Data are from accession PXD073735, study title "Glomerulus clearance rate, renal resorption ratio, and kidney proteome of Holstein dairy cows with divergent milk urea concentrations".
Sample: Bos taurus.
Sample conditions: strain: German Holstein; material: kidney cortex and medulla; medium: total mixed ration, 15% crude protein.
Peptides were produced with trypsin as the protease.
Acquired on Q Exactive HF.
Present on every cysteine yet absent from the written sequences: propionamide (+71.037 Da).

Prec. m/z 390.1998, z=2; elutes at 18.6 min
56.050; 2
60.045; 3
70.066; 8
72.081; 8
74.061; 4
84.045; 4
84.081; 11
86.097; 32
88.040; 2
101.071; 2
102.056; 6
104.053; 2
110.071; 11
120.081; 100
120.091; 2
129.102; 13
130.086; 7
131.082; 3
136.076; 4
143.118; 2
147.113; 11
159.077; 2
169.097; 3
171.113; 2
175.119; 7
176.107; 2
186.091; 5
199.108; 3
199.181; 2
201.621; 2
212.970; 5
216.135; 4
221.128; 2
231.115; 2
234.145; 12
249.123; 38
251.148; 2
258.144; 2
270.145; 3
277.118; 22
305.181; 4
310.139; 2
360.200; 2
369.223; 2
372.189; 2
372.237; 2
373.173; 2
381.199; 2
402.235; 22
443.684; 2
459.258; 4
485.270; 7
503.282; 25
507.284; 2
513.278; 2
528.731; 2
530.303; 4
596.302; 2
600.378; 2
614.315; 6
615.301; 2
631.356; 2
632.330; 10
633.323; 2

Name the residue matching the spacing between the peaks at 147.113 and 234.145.
A gap of 87.032 fits serine (S), residue mass 87.032.

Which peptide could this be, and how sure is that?
FETPASK - 99%

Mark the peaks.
[(147.113, "y1"), (234.145, "y2"), (305.181, "y3"), (402.235, "y4"), (201.621, "y4^2"), (503.282, "y5"), (632.330, "y6"), (277.118, "b2"), (129.102, "y1-H2O"), (130.086, "y1-NH3"), (216.135, "y2-H2O"), (485.270, "y5-H2O"), (614.315, "y6-H2O"), (615.301, "y6-NH3"), (249.123, "a2"), (381.199, "p-H2O^2"), (131.082, "internal AS-CO"), (159.077, "internal AS"), (169.097, "internal PA"), (171.113, "internal TP-CO"), (199.108, "internal TP"), (270.145, "internal TPA"), (60.045, "imm S"), (70.066, "imm P"), (74.061, "imm T"), (84.045, "imm E-H2O"), (84.081, "imm K-NH3"), (102.056, "imm E"), (120.081, "imm F")]

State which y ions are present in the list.
y1, y2, y3, y4, y5 and y6.

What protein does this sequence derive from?
Microsomal triglyceride transfer protein large subunit (MTTP, P55156), residues 578 to 584; number of other genes with the same peptide: 1.

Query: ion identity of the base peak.
The ion at m/z 120.081 is imm F, corresponding to the immonium ion of phenylalanine.

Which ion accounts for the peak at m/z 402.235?
The ion at m/z 402.235 is y4, corresponding to the last 4 residues (PASK), charge 1+.